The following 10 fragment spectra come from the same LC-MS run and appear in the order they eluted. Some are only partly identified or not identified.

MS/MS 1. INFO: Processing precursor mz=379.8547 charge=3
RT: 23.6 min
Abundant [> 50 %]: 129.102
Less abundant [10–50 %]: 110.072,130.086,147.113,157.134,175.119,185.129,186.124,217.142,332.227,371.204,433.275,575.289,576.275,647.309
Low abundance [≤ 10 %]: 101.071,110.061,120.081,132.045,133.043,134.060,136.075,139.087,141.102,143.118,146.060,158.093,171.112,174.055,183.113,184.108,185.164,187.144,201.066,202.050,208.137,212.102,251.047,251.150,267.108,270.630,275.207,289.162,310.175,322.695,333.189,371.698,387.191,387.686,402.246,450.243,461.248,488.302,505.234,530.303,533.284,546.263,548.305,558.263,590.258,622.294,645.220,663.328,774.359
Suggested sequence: KW(diox)QDDTGKK (confidence 0.90)
Modifications: dioxidation on W2; Theoretical neutral mass: 1136.5462 Da; Precursor error: -3.4 ppm; Protein: Large ribosomal subunit protein uL3 (Rpl3, P27659); Species: Mus musculus; Precursor neutral mass: 1136.542 Da
Fragment matches:
  101.071 Imm-Q
  129.102 y1-H2O
  130.086 y1-NH3
  147.113 y1
  208.137 y4-H2O^2+
  217.142 y4^2+
  275.207 y2
  332.227 y3
  387.191 y7-H2O^2+
  387.686 y7-NH3^2+
  433.275 y4
  505.234 y8^2+
  548.305 y5
  590.258 b4
  663.328 y6
  774.359 y7-NH3

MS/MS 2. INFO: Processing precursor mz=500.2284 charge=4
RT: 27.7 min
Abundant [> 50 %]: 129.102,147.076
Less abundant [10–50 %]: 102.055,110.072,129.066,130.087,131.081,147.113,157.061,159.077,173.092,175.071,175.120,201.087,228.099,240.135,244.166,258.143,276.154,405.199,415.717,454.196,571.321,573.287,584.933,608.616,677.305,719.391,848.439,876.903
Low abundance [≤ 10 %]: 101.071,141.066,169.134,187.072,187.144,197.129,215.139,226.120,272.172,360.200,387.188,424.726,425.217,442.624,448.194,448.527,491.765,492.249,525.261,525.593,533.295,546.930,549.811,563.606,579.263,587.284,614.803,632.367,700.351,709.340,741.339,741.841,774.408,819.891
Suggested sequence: SSAN(deam)GVKM(ox)ENDESVKEEK (confidence 0.85) or SSANGVKM(ox)EN(deam)DESVKEEK (confidence 0.05)
Modifications: deamidation on N4 and oxidation on M8; Theoretical neutral mass: 1996.8895 Da; Precursor error: -2.5 ppm; Protein: Myelin expression factor 2 (Myef2, Q8C854); Species: Mus musculus; Precursor neutral mass: 1996.884 Da
Fragment matches, assuming the first:
  102.055 Imm-E
  129.102 y1-H2O
  130.087 y1-NH3
  131.081 int SA-CO
  141.066 int SA-H2O
  147.076 a2
  147.113 y1
  157.061 b2-H2O
  159.077 int SA
  175.071 b2
  187.072 int AN(deam)
  228.099 b3-H2O
  258.143 y2-H2O
  276.154 y2
  360.200 y6^2+
  387.188 y3-H2O
  405.199 y3
  415.717 y7-H2O^2+
  424.726 y7^2+
  533.295 y4
  584.933 y15^3+
  608.616 y16^3+
  632.367 y5
  677.305 y11^2+
  709.340 y12-CH4SO^2+
  719.391 y6
  741.339 y12^2+
  741.841 y12^2+ M+1
  848.439 y7
  876.903 y15^2+

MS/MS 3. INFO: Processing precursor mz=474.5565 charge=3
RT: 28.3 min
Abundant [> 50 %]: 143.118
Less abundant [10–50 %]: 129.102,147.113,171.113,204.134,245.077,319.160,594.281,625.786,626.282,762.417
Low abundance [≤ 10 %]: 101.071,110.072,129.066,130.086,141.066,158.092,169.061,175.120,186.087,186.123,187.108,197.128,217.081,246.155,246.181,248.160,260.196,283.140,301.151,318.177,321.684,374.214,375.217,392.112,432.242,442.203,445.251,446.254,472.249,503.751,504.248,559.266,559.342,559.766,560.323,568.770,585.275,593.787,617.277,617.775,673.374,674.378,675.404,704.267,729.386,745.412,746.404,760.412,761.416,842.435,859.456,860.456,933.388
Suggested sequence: AVDEM(ox)NGKELN(deam)GK (confidence 0.95)
Modifications: oxidation on M5 and deamidation on N11; Theoretical neutral mass: 1420.6504 Da; Precursor error: -1.9 ppm; Precursor neutral mass: 1420.648 Da
Fragment matches:
  129.102 y1-H2O
  130.086 y1-NH3
  143.118 a2
  147.113 y1
  171.113 b2
  186.123 y2-H2O
  187.108 y2-NH3
  204.134 y2
  217.081 int DE-CO
  245.077 int DE
  301.151 y3-H2O
  319.160 y3
  392.112 int DEM(ox)
  432.242 y4
  472.249 y9-CH4SO^2+
  504.248 y9^2+
  559.766 y10-H2O^2+
  568.770 y10^2+
  594.281 y11-CH4SO^2+
  617.277 y11-H2O^2+
  617.775 y11-NH3^2+
  626.282 y11^2+
  729.386 y7-NH3
  746.404 y7
  842.435 y8-H2O
  860.456 y8

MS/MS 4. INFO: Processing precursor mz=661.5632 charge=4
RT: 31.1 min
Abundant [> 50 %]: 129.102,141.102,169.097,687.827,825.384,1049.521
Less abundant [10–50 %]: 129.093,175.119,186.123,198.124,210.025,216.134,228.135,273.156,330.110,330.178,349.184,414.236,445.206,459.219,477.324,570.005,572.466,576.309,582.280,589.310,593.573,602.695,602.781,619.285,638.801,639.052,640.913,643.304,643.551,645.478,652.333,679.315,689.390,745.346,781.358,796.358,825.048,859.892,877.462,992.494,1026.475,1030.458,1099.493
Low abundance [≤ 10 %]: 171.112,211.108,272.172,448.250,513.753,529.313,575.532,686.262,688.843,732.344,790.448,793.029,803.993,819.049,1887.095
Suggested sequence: APPTSKPEDSAADPNHGSHSESVAPR at M+2 (confidence 0.90)
Modifications: none; Theoretical neutral mass: 2640.2164 Da; Protein: Histone-lysine N-methyltransferase, H3 lysine-36 specific (Nsd1, O88491); Species: Mus musculus; Precursor neutral mass: 2642.224 Da (M+2 peak)
Fragment matches:
  141.102 a2
  169.097 b2
  175.119 y1
  272.172 y2
  349.184 b4-H2O
  414.236 int PTSK
  513.753 y10^2+
  529.313 y5
  582.280 y11^2+
  643.304 y25^4+
  643.551 y25^4+ M+1
  679.315 y13-NH3^2+
  687.827 y13^2+
  745.346 y14^2+
  825.048 y24^3+
  825.384 y24^3+ M+1
  859.892 y17^2+
  1030.458 y20^2+

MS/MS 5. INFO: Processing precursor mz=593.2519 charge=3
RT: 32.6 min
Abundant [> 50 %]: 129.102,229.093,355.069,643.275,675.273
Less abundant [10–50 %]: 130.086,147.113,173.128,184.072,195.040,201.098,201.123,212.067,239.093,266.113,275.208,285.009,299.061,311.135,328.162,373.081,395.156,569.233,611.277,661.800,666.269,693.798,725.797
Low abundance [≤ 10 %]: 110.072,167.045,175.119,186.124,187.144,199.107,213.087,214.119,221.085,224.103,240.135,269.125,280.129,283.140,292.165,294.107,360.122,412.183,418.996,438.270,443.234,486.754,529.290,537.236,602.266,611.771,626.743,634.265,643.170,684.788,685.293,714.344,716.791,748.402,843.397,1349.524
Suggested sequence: NNVTPDMM(diox)EEM(ox)YKK (confidence 0.50) or NNVTPDM(diox)MEEM(ox)YKK (confidence 0.40)
The site of the modification is ambiguous.
Protein: Large ribosomal subunit protein uL18 (Rpl5, P47962); Species: Mus musculus; Precursor neutral mass: 1776.734 Da
Fragment matches, assuming the first:
  129.102 y1-H2O
  130.086 y1-NH3
  147.113 y1
  201.098 a2
  212.067 b2-NH3
  229.093 b2
  275.208 y2
  311.135 b3-NH3
  328.162 b3
  412.183 b4-NH3
  438.270 y3
  537.236 y8-CH4SO^2+
  569.233 y8^2+
  626.743 y9^2+
  643.275 y10-CH4SO^2+
  666.269 y10-H2O^2+
  675.273 y10^2+
  693.798 y11-CH4SO^2+
  714.344 y5
  716.791 y11-H2O^2+
  725.797 y11^2+
  843.397 y6
  1349.524 y10

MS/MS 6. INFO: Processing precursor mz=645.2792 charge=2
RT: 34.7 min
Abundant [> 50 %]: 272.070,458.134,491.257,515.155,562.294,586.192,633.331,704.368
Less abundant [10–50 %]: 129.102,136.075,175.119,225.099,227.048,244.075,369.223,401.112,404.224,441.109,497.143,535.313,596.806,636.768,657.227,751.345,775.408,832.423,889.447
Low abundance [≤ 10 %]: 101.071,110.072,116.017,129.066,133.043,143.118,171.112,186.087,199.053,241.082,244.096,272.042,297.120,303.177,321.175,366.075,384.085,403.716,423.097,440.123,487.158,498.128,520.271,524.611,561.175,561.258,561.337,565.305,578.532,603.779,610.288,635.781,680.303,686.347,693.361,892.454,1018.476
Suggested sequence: C(cam)Q(-nh3)EGGAAAASTQR (confidence 0.75)
Precursor neutral mass: 1288.544 Da
Fragment matches:
  101.071 Imm-Q
  129.066 int GA
  133.043 a1
  175.119 y1
  186.087 int GGA
  241.082 int Q(-nh3)E
  244.075 a2
  272.070 b2
  303.177 y2
  384.085 b3-NH3
  401.112 b3
  404.224 y3
  440.123 b4-H2O
  441.109 b4-NH3
  458.134 b4
  487.158 a5
  491.257 y4
  497.143 b5-H2O
  498.128 b5-NH3
  515.155 b5
  562.294 y5
  586.192 b6
  633.331 y6
  636.768 precursor-NH3^2+
  657.227 b7
  704.368 y7
  775.408 y8
  832.423 y9
  889.447 y10

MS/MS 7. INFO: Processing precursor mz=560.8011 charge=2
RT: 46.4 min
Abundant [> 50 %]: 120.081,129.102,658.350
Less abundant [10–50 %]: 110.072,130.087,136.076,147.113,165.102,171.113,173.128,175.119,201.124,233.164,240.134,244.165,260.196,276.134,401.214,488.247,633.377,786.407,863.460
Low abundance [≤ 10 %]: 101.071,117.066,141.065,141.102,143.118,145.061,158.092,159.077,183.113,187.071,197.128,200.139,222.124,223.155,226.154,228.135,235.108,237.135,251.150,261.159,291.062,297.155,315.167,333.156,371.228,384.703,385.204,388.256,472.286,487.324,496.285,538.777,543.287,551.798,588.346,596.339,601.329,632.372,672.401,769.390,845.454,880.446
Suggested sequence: EKGTW(diox)VQLK (confidence 0.90)
Modifications: dioxidation on W5; Theoretical neutral mass: 1119.5924 Da; Precursor error: -4.3 ppm; Protein: Large ribosomal subunit protein eL21 (Rpl21, O09167); Species: Mus musculus; Precursor neutral mass: 1119.588 Da
Fragment matches:
  101.071 Imm-Q
  129.102 y1-H2O
  130.087 y1-NH3
  147.113 y1
  240.134 b2-H2O
  244.165 y4^2+
  260.196 y2
  297.155 b3-H2O
  315.167 b3
  371.228 y3-NH3
  388.256 y3
  487.324 y4
  496.285 y8^2+
  551.798 precursor-H2O^2+
  845.454 y7-H2O
  863.460 y7

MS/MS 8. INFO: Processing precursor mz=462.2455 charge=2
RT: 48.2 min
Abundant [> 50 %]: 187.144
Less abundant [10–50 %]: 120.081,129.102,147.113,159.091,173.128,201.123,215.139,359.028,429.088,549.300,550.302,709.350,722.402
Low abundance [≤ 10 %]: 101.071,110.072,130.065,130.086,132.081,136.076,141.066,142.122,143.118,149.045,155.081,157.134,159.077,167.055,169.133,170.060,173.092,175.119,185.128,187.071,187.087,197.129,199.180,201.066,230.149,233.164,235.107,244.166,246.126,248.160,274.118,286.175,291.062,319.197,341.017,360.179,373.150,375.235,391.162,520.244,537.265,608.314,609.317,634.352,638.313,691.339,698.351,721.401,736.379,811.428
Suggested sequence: TLATW(diox)ATK (confidence 0.90)
Modifications: dioxidation on W5; Theoretical neutral mass: 922.4760 Da; Precursor error: +0.5 ppm; Protein: Importin subunit beta-1 (Kpnb1, P70168); Species: Mus musculus; Precursor neutral mass: 922.476 Da
Fragment matches:
  129.102 y1-H2O
  130.086 y1-NH3
  147.113 y1
  155.081 int AT-H2O
  157.134 int LA-CO
  159.091 Imm-W
  173.092 int AT
  185.128 int LA
  187.144 a2
  197.129 b2-H2O
  215.139 b2
  230.149 y2-H2O
  248.160 y2
  286.175 b3
  319.197 y3
  373.150 int ATW(diox)-H2O
  391.162 int ATW(diox)
  520.244 y4-NH3
  537.265 y4
  638.313 y5
  691.339 y6-H2O
  709.350 y6

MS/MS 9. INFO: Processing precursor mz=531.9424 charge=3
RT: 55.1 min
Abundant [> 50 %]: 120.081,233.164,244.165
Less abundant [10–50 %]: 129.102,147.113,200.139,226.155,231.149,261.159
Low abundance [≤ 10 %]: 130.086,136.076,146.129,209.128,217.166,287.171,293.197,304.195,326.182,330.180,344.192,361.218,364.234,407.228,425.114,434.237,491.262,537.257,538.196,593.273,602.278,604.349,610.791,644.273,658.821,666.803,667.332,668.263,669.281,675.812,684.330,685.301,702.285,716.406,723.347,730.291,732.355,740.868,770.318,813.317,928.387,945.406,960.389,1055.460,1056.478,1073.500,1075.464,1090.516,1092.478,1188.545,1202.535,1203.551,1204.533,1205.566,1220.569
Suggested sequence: none found
Precursor neutral mass: 1592.805 Da

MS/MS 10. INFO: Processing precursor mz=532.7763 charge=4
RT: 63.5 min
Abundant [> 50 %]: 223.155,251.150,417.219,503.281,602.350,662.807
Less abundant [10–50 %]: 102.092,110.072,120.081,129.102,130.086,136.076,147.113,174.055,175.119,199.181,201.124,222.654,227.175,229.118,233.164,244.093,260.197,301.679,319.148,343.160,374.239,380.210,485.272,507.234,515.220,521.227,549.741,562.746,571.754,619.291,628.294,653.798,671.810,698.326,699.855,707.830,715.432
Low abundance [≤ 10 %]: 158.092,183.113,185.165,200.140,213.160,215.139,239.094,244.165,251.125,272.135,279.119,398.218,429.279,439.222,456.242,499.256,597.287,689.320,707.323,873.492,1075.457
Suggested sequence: HIFW(diox)GSGSHTLSALVENLK (confidence 0.80)
Precursor neutral mass: 2127.076 Da
Fragment matches:
  110.072 Imm-H
  120.081 Imm-F
  129.102 y1-H2O
  130.086 y1-NH3
  147.113 y1
  183.113 int LS-H2O
  185.165 int LV-CO
  201.124 int LS
  213.160 int LV
  215.139 int TL
  223.155 a2
  229.118 int VE
  244.093 int EN
  251.150 b2
  260.197 y2
  301.679 y5^2+
  343.160 int VEN
  374.239 y3
  380.210 b3-H2O
  398.218 b3
  456.242 int LVEN
  485.272 y4-H2O
  503.281 y4
  521.227 b9^2+
  562.746 b10-H2O^2+
  571.754 b10^2+
  602.350 y5
  619.291 b11-H2O^2+
  628.294 b11^2+
  662.807 b12-H2O^2+
  671.810 b12^2+
  698.326 b13-H2O^2+
  707.323 b13^2+
  715.432 y6
  873.492 y8

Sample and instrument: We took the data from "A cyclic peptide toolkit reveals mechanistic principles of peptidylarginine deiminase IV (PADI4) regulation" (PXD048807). The origin of the sample is Mus musculus. The sample: strain: E14 mouse embryonic stem cells; material: cell lysate; genotype: stable expression of human PADI4; extract: cyclic peptide pull-down. The proteins underwent trypsin digestion. Setup: Q Exactive, HCD.